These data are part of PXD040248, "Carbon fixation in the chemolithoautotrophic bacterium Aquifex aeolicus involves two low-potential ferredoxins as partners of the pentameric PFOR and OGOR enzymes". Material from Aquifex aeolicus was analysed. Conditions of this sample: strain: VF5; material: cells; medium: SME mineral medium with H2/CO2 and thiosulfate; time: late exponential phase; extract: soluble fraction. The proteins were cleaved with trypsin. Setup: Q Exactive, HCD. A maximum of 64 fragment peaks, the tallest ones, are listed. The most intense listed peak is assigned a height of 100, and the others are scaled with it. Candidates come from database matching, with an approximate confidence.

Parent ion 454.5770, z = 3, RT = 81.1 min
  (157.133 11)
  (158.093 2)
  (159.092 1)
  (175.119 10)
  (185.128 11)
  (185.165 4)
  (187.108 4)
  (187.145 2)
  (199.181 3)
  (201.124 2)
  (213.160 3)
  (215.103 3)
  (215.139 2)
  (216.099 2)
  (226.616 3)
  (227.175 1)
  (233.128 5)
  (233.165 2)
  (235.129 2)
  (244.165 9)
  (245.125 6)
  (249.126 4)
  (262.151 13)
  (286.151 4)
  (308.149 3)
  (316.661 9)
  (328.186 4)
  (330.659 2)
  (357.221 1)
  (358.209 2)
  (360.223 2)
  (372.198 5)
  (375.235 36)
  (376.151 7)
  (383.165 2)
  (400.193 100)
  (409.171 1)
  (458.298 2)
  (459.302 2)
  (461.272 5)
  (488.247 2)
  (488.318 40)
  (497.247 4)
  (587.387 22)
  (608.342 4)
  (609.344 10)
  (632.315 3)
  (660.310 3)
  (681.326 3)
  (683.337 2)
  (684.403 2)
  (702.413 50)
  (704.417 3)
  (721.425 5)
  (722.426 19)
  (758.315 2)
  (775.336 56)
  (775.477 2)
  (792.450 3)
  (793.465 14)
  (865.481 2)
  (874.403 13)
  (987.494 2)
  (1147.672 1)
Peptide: RENPYDVLISR (99%)
Mods: none | Molecular formula: C59H96N18O19 | Calculated monoisotopic mass: 1360.7099 Da | From protein: Porphobilinogen deaminase (hemC, O66621) | Organism: Aquifex aeolicus
Annotation: y1-NH3 158.09 | y1 175.12 | VL-CO internal 185.17 | DV-CO internal 187.11 | LI-CO internal 199.18 | IS internal 201.12 | VL internal 213.16 | DV internal 215.10 | LI internal 227.18 | y2-NH3 245.13 | b4²⁺ 249.13 | y2 262.15 | b2 286.15 | DVL internal 328.19 | b5²⁺ 330.66 | y3-H2O 357.22 | y3-NH3 358.21 | a3 372.20 | y3 375.24 | PYD internal 376.15 | b3-NH3 383.17 | b3 400.19 | y4 488.32 | b4 497.25 | y5 587.39 | a5 632.32 | b5 660.31 | y6-H2O 684.40 | y6 702.41 | b6-NH3 758.32 | b6 775.34 | y7 865.48 | b7 874.40 | b8 987.49